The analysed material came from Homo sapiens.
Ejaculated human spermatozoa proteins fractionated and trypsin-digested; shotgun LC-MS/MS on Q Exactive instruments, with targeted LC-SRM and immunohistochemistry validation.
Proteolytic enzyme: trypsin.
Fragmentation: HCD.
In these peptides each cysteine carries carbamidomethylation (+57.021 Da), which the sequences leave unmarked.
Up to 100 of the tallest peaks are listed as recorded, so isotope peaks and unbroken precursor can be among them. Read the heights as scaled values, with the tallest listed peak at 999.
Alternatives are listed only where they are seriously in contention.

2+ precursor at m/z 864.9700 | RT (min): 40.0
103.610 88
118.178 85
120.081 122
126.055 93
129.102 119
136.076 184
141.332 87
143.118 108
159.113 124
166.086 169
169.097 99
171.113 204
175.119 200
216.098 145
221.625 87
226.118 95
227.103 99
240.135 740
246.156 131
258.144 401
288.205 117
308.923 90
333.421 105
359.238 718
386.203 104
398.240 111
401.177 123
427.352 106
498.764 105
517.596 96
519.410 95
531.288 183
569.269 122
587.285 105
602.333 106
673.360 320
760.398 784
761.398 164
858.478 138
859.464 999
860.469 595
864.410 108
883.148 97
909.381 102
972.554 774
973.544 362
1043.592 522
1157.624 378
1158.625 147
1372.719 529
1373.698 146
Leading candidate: VASVSQNAIVSAAGN[Deamidated]IAR (99%)
Modifications: deamidation on N15 | Chemical formula: C72H125N23O26 | Precursor mass error: +5.1 ppm | Matched intensity: 71% | Protein match: Nuclear pore complex protein Nup155 (NUP155, O75694) | Residues: 315-332 | Species: Homo sapiens
Matched peaks: {"143.118": "a2", "171.113": "b2", "175.119": "y1", "216.098": "internal SQ", "240.135": "b3-18", "246.156": "y2", "258.144": "b3", "359.238": "y3", "398.240": "internal NAIV", "401.177": "internal SQNA", "531.288": "y5", "602.333": "y6", "673.360": "y7", "760.398": "y8", "761.398": "y8 13C", "859.464": "y9", "860.469": "y9 13C", "972.554": "y10", "1043.592": "y11", "1157.624": "y12", "1158.625": "y12 13C", "1372.719": "y14"}